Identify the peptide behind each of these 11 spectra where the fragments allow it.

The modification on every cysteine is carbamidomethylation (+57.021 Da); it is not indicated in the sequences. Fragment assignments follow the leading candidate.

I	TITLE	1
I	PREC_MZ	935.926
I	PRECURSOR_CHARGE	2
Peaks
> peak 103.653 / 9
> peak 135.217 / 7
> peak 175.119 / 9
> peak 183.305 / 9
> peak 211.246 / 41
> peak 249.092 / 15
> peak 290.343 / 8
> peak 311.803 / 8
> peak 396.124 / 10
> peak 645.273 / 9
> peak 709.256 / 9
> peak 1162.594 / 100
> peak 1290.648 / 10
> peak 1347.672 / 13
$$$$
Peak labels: 175.119 [y1], 1162.594 [y12], 1290.648 [y14], 1347.672 [y15], 249.092 [b2], 396.124 [b3], 709.256 [b7]
Call: M(ox)TM(ox)QGGAPGTATMSVSGVR
Confidence: strong
Modifications: oxidation on M1 and oxidation on M3
Molecular formula: C73H127N23O28S3
Backbone bonds with an ion: 6 of 18
Residues the ladder does not order: M1-T2, G6-A7, P8-V18

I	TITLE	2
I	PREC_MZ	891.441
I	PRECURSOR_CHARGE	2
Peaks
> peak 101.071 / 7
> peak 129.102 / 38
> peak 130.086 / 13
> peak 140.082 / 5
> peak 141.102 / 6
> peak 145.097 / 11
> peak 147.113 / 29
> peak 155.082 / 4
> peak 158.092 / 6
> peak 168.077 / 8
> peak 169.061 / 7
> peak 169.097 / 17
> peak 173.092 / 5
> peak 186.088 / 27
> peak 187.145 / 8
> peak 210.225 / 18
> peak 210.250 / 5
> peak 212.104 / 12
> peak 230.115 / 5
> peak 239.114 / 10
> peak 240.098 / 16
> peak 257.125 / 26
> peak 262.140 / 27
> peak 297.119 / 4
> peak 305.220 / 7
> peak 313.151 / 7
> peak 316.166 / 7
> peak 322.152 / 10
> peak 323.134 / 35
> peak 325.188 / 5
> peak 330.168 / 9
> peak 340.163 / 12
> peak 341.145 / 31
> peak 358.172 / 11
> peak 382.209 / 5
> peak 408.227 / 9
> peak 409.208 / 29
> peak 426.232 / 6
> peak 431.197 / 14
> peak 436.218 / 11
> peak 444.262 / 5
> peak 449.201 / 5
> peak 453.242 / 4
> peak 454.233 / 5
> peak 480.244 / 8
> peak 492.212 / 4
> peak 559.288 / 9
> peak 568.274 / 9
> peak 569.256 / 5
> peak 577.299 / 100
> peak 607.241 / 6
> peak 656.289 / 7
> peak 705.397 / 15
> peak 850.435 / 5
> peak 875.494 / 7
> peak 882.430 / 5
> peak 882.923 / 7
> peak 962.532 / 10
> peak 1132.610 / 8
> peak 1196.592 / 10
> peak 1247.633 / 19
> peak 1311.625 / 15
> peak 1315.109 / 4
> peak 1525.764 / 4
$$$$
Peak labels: 147.113 [y1], 262.140 [y2], 409.208 [y3], 480.244 [y4], 577.299 [y5], 705.397 [y6], 875.494 [y8], 962.532 [y9], 1196.592 [y11], 1311.625 [y12], 1525.764 [y14], 186.088 [b2], 257.125 [b3], 358.172 [b4], 129.102 [y1-H2O], 130.086 [y1-NH3], 559.288 [y5-H2O], 1247.633 [y12-CH4SO], 168.077 [b2-H2O], 169.061 [b2-NH3], 239.114 [b3-H2O], 240.098 [b3-NH3], 340.163 [b4-H2O], 341.145 [b4-NH3], 453.242 [b5-H2O], 454.233 [b5-NH3], 568.274 [b6-H2O], 569.256 [b6-NH3], 656.289 [b7-NH3], 101.071 [a1], 158.092 [a2], 882.430 [precursor-H2O++], 882.923 [precursor-NH3++], 141.102 [internal PA-CO], 145.097 [internal AT-CO], 155.082 [internal AT-H2O], 169.097 [internal PA], 173.092 [internal AT], 212.104 [internal GAT-H2O], 230.115 [internal GAT], 316.166 [internal PAF], 330.168 [internal TLD], 444.262 [internal KPAF]
Call: QGATLDSM(ox)SGLKPAFDK
Confidence: very strong
Modifications: oxidation on M8
Molecular formula: C76H124N20O27S
Backbone bonds with an ion: 13 of 16
Residues the ladder does not order: Q1-G2, S7-M8, G10-L11

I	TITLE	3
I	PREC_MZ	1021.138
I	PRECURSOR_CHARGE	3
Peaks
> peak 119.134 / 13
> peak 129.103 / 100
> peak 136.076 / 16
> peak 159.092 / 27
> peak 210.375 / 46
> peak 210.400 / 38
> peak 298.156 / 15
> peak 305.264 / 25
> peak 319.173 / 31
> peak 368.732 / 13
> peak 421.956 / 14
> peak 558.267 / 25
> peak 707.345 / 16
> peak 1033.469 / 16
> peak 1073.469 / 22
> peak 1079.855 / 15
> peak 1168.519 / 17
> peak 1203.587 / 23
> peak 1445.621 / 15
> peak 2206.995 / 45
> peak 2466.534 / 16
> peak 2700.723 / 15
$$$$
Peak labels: 319.173 [y3], 707.345 [y6], 1168.519 [y10], 558.267 [b4], 1073.469 [b9], 1033.469 [y9-CH4SO], 1203.587 [y11-CH4SO], 298.156 [b2-NH3], 136.076 [imm. Y], 159.092 [imm. W]
Call: KWQDQSGQDKYSTEIVADQM(ox)QM(ox)LGSR
Confidence: weak

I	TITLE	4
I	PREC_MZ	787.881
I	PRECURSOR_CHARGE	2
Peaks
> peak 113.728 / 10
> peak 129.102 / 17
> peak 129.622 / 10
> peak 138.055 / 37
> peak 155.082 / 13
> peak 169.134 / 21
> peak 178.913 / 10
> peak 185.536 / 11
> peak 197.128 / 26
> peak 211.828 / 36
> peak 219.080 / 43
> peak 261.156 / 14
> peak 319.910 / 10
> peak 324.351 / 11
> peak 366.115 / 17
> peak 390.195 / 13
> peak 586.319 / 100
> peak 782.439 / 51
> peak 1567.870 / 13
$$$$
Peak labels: 261.156 [y3], 390.195 [y4], 586.319 [y6], 782.439 [y8], 219.080 [b2], 366.115 [b3], 129.102 [y1-H2O], 155.082 [b2-CH4SO], 169.134 [internal VP-CO], 197.128 [internal VP]
Call: AM(ox)M(ox)ADAAVPVPVEGGK
Confidence: strong
Modifications: oxidation on M2 and oxidation on M3
Molecular formula: C66H111N17O23S2
Backbone bonds with an ion: 6 of 15
Residues the ladder does not order: A1-M2, A4-V8, P9-V10, P11-V12, G14-K16

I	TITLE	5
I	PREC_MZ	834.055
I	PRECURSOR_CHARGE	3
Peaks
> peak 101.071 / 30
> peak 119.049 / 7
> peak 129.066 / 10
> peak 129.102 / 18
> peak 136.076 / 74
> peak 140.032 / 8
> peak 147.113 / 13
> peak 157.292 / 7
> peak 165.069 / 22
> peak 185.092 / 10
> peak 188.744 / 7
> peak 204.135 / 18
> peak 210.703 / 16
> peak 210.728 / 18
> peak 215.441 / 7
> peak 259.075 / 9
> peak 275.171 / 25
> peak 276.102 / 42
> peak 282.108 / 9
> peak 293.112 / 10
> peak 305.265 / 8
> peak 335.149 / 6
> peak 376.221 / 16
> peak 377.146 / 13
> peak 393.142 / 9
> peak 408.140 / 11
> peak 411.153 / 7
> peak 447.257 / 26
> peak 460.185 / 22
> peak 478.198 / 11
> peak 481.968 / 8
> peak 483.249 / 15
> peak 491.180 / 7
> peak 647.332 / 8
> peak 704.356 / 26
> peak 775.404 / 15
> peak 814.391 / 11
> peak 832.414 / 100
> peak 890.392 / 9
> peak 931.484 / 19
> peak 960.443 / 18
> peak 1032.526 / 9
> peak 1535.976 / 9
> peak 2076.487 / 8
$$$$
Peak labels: 147.113 [y1], 204.135 [y2], 275.171 [y3], 376.221 [y4], 447.257 [y5], 647.332 [y7], 704.356 [y8], 775.404 [y9], 832.414 [y10], 931.484 [y11], 1032.526 [y12], 276.102 [b2], 377.146 [b3], 478.198 [b4], 960.443 [b9], 129.102 [y1-H2O], 259.075 [b2-NH3], 460.185 [b4-H2O], 129.066 [internal GA], 185.092 [internal PS], 293.112 [internal YE], 408.140 [internal YED], 101.071 [imm. Q], 136.076 [imm. Y]
Call: M(ox)QTTPSGLQYEDTTVGAGAEATAGK
Confidence: very strong
Modifications: oxidation on M1
Molecular formula: C103H166N28O42S
Backbone bonds with an ion: 15 of 24
Residues the ladder does not order: M1-Q2, P5-Q9, Y10-T13, A19-E20

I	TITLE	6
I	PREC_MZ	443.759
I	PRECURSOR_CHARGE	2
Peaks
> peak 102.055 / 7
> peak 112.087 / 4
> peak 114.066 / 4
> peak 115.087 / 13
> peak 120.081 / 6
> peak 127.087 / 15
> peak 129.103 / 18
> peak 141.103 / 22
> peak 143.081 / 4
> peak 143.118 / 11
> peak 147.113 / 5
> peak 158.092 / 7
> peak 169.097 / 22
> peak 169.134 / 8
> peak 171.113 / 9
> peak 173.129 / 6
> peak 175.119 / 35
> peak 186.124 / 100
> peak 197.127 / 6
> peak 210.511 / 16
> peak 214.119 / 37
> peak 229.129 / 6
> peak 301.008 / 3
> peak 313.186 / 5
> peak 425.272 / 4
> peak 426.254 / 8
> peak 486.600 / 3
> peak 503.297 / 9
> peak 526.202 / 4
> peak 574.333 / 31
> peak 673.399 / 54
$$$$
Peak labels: 175.119 [y1], 503.297 [y5], 574.333 [y6], 673.399 [y7], 214.119 [b2], 313.186 [b3], 158.092 [y1-NH3], 229.129 [y2-NH3], 186.124 [a2], 143.118 [internal VA-CO], 171.113 [internal VA], 112.087 [imm. R-NH3]
Call: NVVASGLAR
Confidence: moderate

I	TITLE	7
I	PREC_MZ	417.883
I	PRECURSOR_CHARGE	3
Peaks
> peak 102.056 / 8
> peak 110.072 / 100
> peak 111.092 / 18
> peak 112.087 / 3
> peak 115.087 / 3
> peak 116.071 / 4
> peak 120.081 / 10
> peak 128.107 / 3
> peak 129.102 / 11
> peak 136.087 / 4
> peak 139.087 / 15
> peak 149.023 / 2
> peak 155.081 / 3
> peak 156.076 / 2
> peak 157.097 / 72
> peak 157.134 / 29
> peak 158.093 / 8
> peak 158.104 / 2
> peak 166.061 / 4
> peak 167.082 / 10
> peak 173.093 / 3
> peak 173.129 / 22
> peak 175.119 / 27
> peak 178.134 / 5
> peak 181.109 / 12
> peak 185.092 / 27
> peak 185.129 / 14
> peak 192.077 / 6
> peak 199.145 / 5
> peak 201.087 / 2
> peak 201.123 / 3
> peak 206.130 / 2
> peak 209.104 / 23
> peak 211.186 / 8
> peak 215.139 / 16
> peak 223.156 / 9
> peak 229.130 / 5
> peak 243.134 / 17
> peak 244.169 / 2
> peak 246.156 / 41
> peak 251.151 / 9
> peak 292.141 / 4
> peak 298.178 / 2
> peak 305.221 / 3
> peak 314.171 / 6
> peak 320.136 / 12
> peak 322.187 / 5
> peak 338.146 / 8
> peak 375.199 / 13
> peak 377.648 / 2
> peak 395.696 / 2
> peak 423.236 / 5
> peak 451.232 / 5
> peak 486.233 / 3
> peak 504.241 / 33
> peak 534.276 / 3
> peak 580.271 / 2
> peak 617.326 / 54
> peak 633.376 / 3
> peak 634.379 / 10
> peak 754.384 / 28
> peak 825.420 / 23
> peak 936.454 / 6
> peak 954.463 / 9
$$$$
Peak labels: nothing assigned
Call: none found

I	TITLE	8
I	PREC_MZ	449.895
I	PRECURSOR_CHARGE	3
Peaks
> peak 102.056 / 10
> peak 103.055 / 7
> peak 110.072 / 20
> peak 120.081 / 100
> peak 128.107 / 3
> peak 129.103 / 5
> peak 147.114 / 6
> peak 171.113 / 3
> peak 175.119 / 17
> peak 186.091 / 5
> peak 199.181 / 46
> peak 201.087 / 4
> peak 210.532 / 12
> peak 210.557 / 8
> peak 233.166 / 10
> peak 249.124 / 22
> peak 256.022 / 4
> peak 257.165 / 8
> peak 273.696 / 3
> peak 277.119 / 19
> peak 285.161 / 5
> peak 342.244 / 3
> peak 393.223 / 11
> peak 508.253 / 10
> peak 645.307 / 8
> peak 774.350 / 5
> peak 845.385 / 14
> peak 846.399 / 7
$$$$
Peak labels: 175.119 [y1], 393.223 [y3], 508.253 [y4], 645.307 [y5], 774.350 [y6], 845.385 [y7], 199.181 [a2], 201.087 [internal EA], 249.124 [internal FE-CO], 277.119 [internal FE], 102.056 [imm. E], 110.072 [imm. H], 120.081 [imm. F]
Call: LIFEAEHDAFR
Confidence: very strong
Modifications: none
Molecular formula: C62H90N16O18
Backbone bonds with an ion: 6 of 10
Residues the ladder does not order: L1-E4, A9-F10

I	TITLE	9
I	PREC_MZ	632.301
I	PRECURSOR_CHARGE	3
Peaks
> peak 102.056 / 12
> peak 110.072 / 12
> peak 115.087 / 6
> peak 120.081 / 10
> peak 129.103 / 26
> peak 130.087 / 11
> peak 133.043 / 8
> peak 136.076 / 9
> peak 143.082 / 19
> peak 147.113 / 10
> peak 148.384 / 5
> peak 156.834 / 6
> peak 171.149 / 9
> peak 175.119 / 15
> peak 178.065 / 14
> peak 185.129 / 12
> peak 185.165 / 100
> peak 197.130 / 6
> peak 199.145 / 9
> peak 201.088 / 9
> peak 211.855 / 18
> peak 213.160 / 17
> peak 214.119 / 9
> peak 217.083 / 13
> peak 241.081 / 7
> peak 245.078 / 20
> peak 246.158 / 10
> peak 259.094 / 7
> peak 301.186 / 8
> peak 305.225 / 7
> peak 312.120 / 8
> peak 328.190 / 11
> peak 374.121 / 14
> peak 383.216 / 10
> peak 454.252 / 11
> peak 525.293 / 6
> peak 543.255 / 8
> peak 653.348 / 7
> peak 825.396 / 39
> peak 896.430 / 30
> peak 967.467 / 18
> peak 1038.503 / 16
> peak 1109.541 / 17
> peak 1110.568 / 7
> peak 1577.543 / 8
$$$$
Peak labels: 175.119 [y1], 246.158 [y2], 383.216 [y3], 454.252 [y4], 525.293 [y5], 653.348 [y6], 825.396 [y8], 896.430 [y9], 967.467 [y10], 1038.503 [y11], 1109.541 [y12], 213.160 [b2], 328.190 [b3], 185.165 [a2], 115.087 [internal AA-CO], 143.082 [internal AA], 201.088 [internal EA], 214.119 [internal AAA], 217.083 [internal DE-CO], 241.081 [internal EE-H2O], 245.078 [internal DE], 259.094 [internal EE], 374.121 [internal DEE], 102.056 [imm. E], 110.072 [imm. H]
Call: LVDEEEAAAAAGDQAAHAR
Confidence: strong
Modifications: none
Molecular formula: C77H123N25O31
Backbone bonds with an ion: 13 of 18
Residues the ladder does not order: L1-V2, E4-A7, G12-D13

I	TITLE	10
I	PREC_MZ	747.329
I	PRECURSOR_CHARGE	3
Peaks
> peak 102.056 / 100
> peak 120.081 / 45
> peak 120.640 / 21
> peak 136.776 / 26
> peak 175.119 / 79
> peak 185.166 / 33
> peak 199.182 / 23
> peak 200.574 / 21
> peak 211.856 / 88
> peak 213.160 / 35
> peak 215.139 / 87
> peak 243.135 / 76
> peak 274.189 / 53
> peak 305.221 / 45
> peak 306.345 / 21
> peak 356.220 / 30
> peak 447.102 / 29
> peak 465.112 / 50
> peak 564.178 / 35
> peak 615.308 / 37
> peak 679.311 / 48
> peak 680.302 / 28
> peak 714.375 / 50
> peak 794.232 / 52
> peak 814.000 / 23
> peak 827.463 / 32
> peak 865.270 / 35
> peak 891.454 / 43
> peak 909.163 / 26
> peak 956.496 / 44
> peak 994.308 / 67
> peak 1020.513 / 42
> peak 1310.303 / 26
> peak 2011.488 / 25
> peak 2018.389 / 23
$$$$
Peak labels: nothing assigned
Call: none found

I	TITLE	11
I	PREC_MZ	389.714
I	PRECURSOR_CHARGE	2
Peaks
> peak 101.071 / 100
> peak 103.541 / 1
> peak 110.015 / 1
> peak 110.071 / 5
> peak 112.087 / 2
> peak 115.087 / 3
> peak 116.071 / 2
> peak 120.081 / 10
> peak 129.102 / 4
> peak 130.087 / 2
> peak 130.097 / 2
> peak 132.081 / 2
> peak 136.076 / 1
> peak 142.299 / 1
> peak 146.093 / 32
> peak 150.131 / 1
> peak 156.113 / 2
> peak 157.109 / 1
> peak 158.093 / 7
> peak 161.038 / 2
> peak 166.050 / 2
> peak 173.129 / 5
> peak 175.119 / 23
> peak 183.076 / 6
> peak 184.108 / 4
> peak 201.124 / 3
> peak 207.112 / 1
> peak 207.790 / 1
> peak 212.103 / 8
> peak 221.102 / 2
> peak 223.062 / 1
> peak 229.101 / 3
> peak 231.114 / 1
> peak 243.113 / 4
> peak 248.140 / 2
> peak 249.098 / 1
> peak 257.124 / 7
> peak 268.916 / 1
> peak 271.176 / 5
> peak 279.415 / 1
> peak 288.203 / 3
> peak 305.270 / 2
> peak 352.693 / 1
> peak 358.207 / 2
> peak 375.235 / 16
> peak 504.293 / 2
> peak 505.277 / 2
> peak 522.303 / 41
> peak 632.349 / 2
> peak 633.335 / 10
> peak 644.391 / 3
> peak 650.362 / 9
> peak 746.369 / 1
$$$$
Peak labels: nothing assigned
Call: unknown

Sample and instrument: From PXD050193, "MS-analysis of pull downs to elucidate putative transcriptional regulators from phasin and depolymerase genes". The sample was sourced from Cupriavidus necator H16. Enzyme used for proteolysis: trypsin. The mass spectrometer used for acquisition was Q Exactive HF. Fragment m/z values are singly charged equivalents where a charge could be assigned, and as recorded otherwise.